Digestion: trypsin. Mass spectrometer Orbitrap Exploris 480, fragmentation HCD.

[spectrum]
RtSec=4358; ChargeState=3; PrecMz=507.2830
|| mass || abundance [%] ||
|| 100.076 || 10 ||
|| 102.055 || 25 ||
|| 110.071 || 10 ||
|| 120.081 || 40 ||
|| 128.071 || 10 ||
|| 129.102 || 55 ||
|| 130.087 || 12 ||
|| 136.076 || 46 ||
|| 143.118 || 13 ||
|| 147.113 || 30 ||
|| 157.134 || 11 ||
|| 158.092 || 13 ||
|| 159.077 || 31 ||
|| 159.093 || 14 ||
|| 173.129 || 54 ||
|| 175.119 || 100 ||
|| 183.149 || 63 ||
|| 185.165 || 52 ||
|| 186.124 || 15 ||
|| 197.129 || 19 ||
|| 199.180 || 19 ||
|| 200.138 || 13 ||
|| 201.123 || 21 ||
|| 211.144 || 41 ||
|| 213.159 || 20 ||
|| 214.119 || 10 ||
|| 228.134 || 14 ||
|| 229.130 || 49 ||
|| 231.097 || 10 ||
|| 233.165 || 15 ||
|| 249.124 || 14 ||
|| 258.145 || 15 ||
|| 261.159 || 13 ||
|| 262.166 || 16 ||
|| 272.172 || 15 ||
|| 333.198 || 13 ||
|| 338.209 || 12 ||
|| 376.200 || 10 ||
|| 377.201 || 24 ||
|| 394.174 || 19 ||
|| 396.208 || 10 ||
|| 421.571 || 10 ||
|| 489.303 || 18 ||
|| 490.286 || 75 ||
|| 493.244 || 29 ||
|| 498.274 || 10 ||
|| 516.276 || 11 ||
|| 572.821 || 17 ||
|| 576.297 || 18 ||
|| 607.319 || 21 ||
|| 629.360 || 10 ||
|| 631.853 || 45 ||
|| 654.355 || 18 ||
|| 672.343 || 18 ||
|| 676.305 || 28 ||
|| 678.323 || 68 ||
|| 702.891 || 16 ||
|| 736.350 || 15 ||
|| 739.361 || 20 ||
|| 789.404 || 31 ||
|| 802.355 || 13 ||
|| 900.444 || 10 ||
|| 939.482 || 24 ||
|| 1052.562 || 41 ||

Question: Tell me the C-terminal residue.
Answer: K = lysine.

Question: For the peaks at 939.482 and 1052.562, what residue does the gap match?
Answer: With a residue mass of 113.084, leucine or isoleucine (L/I) matches the gap of 113.080.

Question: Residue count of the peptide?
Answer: Number of residues: 14.

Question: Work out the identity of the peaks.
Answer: {"129.10": "y(1)-18", "136.08": "Imm-Y", "631.85": "y(11)^2", "1052.56": "y(9)", "159.08": "b(2)", "147.11": "y(1)", "102.06": "Imm-E", "939.48": "y(8)", "739.36": "y(6)", "576.30": "y(5)", "258.15": "b(3)", "130.09": "y(1)-17", "421.57": "y(11)^3"}

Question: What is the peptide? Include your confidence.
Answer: TGVPILSLYEGKDK
Confidence in the match: 99%